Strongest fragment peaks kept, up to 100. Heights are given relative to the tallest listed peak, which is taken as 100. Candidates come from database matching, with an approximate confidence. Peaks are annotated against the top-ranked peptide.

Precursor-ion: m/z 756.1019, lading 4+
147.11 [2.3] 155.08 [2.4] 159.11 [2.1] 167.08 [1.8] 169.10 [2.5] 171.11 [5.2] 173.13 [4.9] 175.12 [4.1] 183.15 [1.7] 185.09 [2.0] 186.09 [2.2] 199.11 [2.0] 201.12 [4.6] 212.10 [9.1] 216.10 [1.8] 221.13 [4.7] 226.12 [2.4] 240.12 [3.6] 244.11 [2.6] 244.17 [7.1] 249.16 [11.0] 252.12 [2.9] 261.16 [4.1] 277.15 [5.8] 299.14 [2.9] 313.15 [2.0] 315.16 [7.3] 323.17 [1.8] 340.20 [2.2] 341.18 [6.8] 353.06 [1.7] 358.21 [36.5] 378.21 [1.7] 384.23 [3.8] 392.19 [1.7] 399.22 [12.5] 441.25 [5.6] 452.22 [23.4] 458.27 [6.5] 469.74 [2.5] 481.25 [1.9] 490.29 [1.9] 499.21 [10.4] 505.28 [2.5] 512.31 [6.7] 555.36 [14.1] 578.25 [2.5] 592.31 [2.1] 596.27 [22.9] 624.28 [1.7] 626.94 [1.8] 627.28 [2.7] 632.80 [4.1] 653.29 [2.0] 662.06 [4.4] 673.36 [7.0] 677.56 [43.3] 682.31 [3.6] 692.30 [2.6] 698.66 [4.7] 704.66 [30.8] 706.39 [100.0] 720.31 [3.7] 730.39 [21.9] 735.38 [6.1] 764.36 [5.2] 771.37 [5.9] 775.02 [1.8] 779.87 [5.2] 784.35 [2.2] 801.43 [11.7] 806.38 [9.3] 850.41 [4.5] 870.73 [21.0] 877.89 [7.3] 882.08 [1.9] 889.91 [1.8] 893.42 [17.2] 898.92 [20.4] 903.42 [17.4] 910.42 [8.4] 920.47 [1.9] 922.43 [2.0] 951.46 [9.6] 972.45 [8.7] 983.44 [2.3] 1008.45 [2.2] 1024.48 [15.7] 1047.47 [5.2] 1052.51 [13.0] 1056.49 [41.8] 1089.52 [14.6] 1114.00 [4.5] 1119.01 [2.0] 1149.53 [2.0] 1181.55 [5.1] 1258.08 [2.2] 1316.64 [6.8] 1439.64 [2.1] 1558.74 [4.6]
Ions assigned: 147.11 (y1), 261.16 (y2), 358.21 (y3), 505.28 (y4), 673.36 (y6), 730.39 (y7), 801.43 (y8), 469.74 (y9(2+)), 1316.64 (y13), 806.38 (y16(2+)), 898.92 (y18(2+)), 972.45 (y19(2+)), 1056.49 (y21(2+)), 704.66 (y21(3+)), 1114.00 (y22(2+)), 1149.53 (y23(2+)), 870.73 (y26(3+)), 201.12 (b2), 315.16 (b4), 910.42 (b10), 340.20 (y3-H2O), 341.18 (y3-NH3), 1024.48 (y21-CH4SO(2+)), 1047.47 (y21-H2O(2+)), 592.31 (b7-H2O), 173.13 (a2), 212.10 (internal-GGP), 226.12 (internal-AGP), 299.14 (internal-SGGP), 313.15 (internal-PTN), 499.21 (internal-PTNAD), 596.27 (internal-PPTNAD)
Potential peptides:
#1 ISGGPPTNADPAM(ox)GQTGHGTYGHAGPAFPNK (prob. 99%)
Mods: oxidation on M13
Monoisotopic mass: 3020.3835 Da
Bond coverage: 18 of 30
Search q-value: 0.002
Neutral mass: 3020.378 Da
Order taken from the database: I1-S2, P6-N8, P11-A12, G14-Q15, T16-H18, G19-G22, P26-A27

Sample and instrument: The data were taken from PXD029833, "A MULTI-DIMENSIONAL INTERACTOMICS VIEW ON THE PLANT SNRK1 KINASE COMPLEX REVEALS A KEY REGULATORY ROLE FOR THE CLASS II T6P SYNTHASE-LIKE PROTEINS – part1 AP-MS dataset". The sample originates from Arabidopsis thaliana. Proteolysis was carried out with trypsin.